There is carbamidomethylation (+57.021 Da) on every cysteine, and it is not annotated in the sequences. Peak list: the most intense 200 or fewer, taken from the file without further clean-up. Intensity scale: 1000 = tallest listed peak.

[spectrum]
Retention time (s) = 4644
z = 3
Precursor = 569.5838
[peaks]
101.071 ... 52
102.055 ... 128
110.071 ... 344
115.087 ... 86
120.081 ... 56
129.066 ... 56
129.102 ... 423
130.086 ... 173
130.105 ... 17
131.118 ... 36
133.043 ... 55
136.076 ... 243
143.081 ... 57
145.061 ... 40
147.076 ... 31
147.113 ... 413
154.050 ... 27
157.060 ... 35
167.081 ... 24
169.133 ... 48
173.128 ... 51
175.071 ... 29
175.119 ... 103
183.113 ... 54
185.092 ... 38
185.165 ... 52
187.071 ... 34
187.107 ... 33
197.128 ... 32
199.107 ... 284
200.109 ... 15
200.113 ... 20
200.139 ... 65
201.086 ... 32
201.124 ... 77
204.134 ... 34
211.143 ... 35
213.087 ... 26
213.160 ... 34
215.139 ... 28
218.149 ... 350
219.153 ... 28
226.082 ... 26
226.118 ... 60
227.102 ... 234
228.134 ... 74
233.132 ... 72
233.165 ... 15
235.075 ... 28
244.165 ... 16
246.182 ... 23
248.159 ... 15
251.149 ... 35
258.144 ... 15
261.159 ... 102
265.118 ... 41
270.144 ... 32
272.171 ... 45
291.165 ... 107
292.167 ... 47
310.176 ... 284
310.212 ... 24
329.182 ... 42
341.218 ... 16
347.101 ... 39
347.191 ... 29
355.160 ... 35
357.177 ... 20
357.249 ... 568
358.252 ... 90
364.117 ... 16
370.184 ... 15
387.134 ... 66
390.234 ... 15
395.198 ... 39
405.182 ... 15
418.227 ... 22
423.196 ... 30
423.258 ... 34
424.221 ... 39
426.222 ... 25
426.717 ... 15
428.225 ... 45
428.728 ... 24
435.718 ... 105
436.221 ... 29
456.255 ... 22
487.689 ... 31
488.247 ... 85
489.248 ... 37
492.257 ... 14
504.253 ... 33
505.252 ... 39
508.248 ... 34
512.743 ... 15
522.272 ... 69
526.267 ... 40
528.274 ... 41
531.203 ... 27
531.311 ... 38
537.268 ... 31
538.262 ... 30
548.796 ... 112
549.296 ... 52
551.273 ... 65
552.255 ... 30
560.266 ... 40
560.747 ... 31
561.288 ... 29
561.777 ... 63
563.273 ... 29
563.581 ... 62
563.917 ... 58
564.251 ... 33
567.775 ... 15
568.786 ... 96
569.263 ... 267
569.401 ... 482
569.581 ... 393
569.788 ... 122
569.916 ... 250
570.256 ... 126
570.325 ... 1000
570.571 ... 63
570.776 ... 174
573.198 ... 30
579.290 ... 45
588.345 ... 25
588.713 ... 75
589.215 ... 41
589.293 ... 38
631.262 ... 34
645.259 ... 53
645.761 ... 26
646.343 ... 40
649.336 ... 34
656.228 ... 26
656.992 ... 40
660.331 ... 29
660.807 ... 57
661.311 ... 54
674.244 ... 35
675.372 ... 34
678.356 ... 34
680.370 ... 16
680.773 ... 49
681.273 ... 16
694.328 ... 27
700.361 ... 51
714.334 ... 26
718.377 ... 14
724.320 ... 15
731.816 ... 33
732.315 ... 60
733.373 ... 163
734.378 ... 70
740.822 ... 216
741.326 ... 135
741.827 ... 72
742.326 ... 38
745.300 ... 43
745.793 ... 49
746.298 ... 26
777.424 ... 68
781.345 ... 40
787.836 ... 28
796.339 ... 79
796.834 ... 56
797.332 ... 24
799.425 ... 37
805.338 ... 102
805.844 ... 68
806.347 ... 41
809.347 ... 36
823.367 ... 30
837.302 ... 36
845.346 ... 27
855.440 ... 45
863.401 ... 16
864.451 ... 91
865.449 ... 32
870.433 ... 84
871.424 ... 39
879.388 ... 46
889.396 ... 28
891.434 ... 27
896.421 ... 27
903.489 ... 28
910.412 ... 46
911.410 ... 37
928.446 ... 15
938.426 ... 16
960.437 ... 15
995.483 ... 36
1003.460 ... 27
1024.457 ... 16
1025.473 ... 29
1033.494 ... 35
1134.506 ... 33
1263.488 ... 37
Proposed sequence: PECGETYHSDLAEAK
How sure: 0.99
Chemical formula: C71H107N19O28S
Theoretical neutral mass: 1705.7254 Da
Bonds covered: 13 of 14
From protein: Ras GTPase-activating-like protein IQGAP1 (IQGAP1, P46940)
Residues: 658-672
Organism: Homo sapiens
Order taken from the database: G4-E5
Explained peaks: 129.102 y1-18, 147.113 y1, 569.581 prec(3+), 218.149 y2, 110.071 imm(H), 199.107 a2, 569.916 prec(3+)+i, 136.076 imm(Y), 227.102 b2, 740.822 y13(2+), 130.086 y1-17, 733.373 y7, 741.326 y13(2+)+i, 102.055 imm(E), 570.256 prec(3+)+2i, 435.718 y8(2+), 805.338 y14(2+), 870.433 y8, 796.339 y14-18(2+), 201.124 y2-17, 588.713 b10(2+), 741.827 y13(2+)+2i, 734.378 y7+i, 805.844 y14(2+)+i, 387.134 b3, 200.139 y2-18, 563.581 prec-18(3+), 732.315 y13-17(2+), 563.917 prec-18(3+)+i, 660.807 y12(2+), 796.834 y14-18(2+)+i, 133.043 imm(C(cam)), 661.311 y12(2+)+i, 645.259 b11(2+), 680.773 b12(2+), 745.300 b13(2+), 329.182 y3-18, 589.215 b10(2+)+i, 265.118 int. TY, 806.347 y14(2+)+2i, 646.343 y6, 347.101 int. ECG, 742.326 y13(2+)+3i, 531.311 y5, 837.302 b7, 674.244 b6, 1033.494 y9, 187.071 int. GE, 508.248 y9-18(2+), 564.251 prec-18(3+)+2i, 731.816 y13-18(2+), 201.086 int. AE, 487.689 b8(2+), 573.198 b5, 347.191 y3, 436.221 y8(2+)+i, 219.153 y2+i, 531.203 b9(2+), 645.761 b11(2+)+i, 656.228 b6-18, 797.332 y14-18(2+)+2i, 418.227 y4, 200.113 a2+i, 130.105 y1-18+i, 681.273 b12(2+)+i, 200.109 a2+i, 426.717 y8-18(2+), 567.775 y10(2+)

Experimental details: Origin (species): Homo sapiens. Recorded for this sample: material: primary fallopian tube epithelial cells. Fragmentation type: HCD.